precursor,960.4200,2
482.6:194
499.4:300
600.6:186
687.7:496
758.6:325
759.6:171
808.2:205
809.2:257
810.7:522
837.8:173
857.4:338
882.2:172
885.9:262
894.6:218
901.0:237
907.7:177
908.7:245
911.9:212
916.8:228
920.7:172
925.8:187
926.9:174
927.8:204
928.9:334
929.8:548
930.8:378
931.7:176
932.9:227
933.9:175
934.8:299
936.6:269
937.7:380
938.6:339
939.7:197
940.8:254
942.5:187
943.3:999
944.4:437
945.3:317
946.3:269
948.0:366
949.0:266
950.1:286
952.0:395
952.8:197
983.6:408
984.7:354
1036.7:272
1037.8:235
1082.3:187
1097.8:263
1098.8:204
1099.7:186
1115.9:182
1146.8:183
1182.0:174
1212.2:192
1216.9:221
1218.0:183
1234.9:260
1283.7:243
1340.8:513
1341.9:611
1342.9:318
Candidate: M[+15.9949]VM[+15.9949]SVGWNPYFDNAEK [high, 90%]
Mods: oxidation on M1 and oxidation on M3 | Elemental formula: C85H122N20O27S2 | Precursor mass error: +1.3 ppm | Explained intensity: 13% | Bond coverage: 5 of 15 | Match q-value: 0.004 | Order not fixed by the main ion series: M1-V2, M3-V5, P9-K16
Peak labels:
y14++: 837.8
b8-NH3: 920.7
b8: 937.7
y8: 983.6
y9: 1097.8
y9 13C: 1098.8
y10: 1283.7
y11: 1340.8

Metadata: The biological source of the sample is Selaginella moellendorffii. Sample details: run type: fraction series; material: green tissue; extract: native protein extract, size exclusion chromatography; fraction: SEC fraction 26. The proteins had been digested by trypsin. Instrument for these spectra: Orbitrap Fusion Lumos. Fragment m/z values are accurate only to about 0.5.